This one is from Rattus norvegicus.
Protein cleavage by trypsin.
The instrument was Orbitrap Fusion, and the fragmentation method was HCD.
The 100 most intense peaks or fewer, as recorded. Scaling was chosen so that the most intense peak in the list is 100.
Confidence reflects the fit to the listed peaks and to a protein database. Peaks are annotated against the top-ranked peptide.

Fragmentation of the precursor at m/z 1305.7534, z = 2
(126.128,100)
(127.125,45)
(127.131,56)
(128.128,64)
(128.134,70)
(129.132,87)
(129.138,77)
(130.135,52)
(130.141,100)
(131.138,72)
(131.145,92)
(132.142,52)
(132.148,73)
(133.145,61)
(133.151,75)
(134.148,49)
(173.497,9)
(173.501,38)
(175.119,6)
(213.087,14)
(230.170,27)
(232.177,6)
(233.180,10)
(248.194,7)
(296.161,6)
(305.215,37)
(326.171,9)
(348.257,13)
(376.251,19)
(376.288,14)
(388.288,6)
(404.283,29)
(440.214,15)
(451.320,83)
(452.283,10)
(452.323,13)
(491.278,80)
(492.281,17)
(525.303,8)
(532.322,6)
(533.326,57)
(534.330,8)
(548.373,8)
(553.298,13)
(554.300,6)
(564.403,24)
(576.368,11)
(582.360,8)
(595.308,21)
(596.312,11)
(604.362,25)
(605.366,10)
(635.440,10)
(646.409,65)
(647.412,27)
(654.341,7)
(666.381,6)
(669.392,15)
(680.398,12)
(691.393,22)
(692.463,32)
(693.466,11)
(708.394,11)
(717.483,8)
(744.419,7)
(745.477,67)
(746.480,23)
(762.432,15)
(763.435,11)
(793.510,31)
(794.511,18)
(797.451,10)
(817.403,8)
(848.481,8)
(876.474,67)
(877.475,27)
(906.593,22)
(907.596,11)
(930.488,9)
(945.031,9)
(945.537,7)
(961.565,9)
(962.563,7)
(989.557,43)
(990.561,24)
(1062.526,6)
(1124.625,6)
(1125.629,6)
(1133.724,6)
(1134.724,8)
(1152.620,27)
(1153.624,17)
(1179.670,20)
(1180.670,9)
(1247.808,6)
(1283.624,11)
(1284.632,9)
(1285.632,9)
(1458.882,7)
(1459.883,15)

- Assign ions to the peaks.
  reporter: 126.13
reporter: 127.13
reporter: 127.13
reporter: 128.13
reporter: 128.13
reporter: 129.13
reporter: 129.14
reporter: 130.14
reporter: 130.14
reporter: 131.14
reporter: 131.15
reporter: 132.14
reporter: 132.15
reporter: 133.15
reporter: 133.15
reporter: 134.15
int PD: 213.09
cleaved tag: 305.22
int PDI: 326.17
a1: 348.26
b1: 376.25
int PDIN: 440.21
y1: 451.32
y1 iso1: 452.32
b2: 491.28
b2 iso1: 492.28
int PDINI: 553.30
int PDINI iso1: 554.30
y2: 564.40
a3: 576.37
b3: 604.36
b3 iso1: 605.37
y3: 635.44
int PDINII: 666.38
b4: 691.39
y4: 692.46
y4 iso1: 693.47
b5-H2O: 744.42
b5: 762.43
b5 iso1: 763.44
y5: 793.51
y5 iso1: 794.51
a6: 848.48
b6: 876.47
b6 iso1: 877.48
y6: 906.59
y6 iso1: 907.60
a7: 961.57
a7 iso1: 962.56
b7: 989.56
b7 iso1: 990.56
a8: 1124.63
a8 iso1: 1125.63
y8: 1133.72
y8 iso1: 1134.72
b8: 1152.62
b8 iso1: 1153.62
y11: 1458.88

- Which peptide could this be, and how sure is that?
  (tmtpro)-ADISANIYPDINIITGALK(tmtpro)
Probability: 0.99
Other contenders: none close

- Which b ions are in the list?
  b1, b2, b3, b4, b5, b6, b7 and b8.

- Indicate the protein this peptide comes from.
  Beta-chimaerin (Chn2, Q03070), residues 162 to 180.